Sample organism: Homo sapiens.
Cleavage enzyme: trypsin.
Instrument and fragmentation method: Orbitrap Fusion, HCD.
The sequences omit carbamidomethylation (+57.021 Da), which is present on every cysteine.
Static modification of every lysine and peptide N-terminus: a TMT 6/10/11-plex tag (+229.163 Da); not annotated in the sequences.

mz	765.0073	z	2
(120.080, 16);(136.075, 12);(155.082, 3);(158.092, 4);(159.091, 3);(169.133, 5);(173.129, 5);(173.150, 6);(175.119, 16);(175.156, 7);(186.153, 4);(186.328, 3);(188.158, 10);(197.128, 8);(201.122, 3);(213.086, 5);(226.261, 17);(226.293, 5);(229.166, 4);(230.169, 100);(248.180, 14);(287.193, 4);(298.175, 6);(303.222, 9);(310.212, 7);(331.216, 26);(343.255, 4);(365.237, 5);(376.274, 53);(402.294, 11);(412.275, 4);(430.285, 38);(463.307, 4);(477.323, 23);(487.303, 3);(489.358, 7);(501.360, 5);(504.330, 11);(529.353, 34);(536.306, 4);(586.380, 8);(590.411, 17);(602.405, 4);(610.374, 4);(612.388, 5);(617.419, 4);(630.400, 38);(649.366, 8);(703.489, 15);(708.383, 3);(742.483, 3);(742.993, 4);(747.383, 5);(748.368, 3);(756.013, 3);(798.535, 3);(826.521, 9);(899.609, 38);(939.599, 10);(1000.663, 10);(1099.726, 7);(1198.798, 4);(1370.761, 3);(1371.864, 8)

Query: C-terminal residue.
Lysine, i.e. K.

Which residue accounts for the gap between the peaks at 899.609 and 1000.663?
Observed difference: 101.054. Matching residue: threonine (T). Residue mass: 101.048.

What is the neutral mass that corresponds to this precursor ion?
First m/z − 1.00728, then × 2: 1528.000 Da.

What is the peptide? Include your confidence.
TVVTPVILTK
Confidence: high, 99%

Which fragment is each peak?
169.133  int(PV-CO)
173.129  int(VT-CO)
197.128  int(PV)
201.122  int(VT)
230.169  whole tag
298.175  int(VTP)
303.222  a1
310.212  int(PVI)
331.216  b1
376.274  y1
402.294  a2
412.275  b2-H2O
430.285  b2
477.323  y2
501.360  a3
529.353  b3
590.411  y3
602.405  a4
612.388  b4-H2O
630.400  b4
703.489  y4
826.521  b6
899.609  y6
939.599  b7
1000.663  y7
1099.726  y8
1198.798  y9

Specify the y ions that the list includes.
y1, y2, y3, y4, y6, y7, y8 and y9.